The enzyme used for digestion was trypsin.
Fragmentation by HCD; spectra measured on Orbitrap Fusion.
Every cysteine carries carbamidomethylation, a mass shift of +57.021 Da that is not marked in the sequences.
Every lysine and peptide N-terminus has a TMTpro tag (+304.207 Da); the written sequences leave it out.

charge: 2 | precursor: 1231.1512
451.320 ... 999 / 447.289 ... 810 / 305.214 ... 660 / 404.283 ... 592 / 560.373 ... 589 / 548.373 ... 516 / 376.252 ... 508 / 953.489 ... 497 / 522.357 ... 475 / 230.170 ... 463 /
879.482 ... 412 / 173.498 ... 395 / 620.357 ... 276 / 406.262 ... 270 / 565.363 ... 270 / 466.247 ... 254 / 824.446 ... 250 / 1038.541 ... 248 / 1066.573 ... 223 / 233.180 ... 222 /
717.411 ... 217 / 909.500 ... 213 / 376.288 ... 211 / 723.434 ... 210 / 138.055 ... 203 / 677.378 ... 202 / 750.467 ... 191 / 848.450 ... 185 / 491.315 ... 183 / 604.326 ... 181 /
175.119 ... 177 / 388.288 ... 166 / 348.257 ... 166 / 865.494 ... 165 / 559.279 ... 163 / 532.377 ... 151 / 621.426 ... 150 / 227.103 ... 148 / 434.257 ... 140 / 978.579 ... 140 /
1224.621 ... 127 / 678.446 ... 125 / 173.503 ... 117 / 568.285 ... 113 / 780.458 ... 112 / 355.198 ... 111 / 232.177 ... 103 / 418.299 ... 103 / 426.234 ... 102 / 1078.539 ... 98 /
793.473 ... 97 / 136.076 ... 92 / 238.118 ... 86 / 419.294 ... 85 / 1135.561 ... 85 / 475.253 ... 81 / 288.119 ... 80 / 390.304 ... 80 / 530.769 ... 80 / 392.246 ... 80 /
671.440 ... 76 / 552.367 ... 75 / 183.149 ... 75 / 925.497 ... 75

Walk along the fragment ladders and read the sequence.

With m/z 1231.1512 and charge 2+, the precursor has a neutral mass of 2460.288 Da.

Start at 19.018 (water plus a proton) and follow the y series from the C-terminus:
y1 451.320: +432.302 = K(+304.21)
y2 522.357: +71.037 = A
y3 621.426: +99.069 = V
y4 750.467: +129.041 = E
y5 865.494: +115.027 = D
y6 978.579: +113.085 = L/I
How far from the last y ion to MH+? 1482.72 = residues not identified by this step

b-ion series, N-terminus onward, starting at 1.007 (a proton):
b1 376.252: +375.245 = A with the terminal +304.21
b2 447.289: +71.037 = A
b3 560.373: +113.084 = L/I
b4 723.434: +163.061 = Y
b5 780.458: +57.024 = G
b6 909.500: +129.042 = E
b7 1038.541: +129.041 = E
b8 1224.621: +186.080 = W

Across the two ladders, b 1224.621 to the complement of y 978.579: 259.10 = a gap that may be C(+57.02) + V, or M + Q (this step gives no order)

Result: AALYGEEW[gap 259.10]LDEVAK, incomplete where a mass is shown. Each L may be isoleucine.

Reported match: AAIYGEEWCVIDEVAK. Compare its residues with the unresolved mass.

C[+57.0215]V accounts for the 259.10 gap (calc. 259.099).
Calculated mass 2460.286 Da; observed 2460.288 Da.

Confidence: 99%
Ion assignments:
  451.320 y1
  447.289 b2
  305.214 tag ion
  560.373 b3
  376.252 b1
  522.357 y2
  1038.541 b7
  909.500 b6
  723.434 b4
  750.467 y4
  348.257 a1
  865.494 y5
  532.377 a3
  621.426 y3
  978.579 y6
  1224.621 b8
  780.458 b5
  136.076 imm. Y
  419.294 a2